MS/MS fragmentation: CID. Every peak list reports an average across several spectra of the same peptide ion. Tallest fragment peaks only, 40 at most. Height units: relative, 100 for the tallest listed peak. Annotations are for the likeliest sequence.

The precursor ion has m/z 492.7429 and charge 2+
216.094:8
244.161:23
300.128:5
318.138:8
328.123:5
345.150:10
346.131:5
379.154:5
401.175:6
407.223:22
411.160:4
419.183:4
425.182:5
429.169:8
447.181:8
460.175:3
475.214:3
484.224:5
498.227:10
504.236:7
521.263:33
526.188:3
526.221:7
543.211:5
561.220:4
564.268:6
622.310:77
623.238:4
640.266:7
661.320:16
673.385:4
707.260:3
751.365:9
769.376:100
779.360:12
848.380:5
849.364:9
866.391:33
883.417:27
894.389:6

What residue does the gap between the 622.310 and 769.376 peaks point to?
The gap equals 147.066 and corresponds to phenylalanine (F), which has a residue mass of 147.068.

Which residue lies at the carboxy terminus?
K (lysine).

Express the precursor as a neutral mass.
983.471 Da, calculated as (m/z − 1.00728) × 2.

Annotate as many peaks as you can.
769.376 y6; 622.310 y5; 521.263 y4; 866.391 y7-NH3; 883.417 y7; 244.161 y2; 407.223 y3; 345.150 b3-H2O; 751.365 y6-H2O; 447.181 b4-NH3; 216.094 b2; 526.221 internal FTNY; 504.236 y4-NH3; 379.154 internal TNY; 346.131 b3-NH3; 484.224 parent-NH3++; 561.220 b5-NH3

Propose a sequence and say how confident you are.
TNFTNYPK (very high, 99%)

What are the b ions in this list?
b2.

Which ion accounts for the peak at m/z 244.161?
The ion y2 gives the peak at m/z 244.161; it corresponds to the last 2 residues (PK), charge 1+.

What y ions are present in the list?
y2, y3, y4, y5, y6 and y7.

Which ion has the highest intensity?
The ion y6 accounts for m/z 769.376: the last 6 residues (FTNYPK), charge 1+.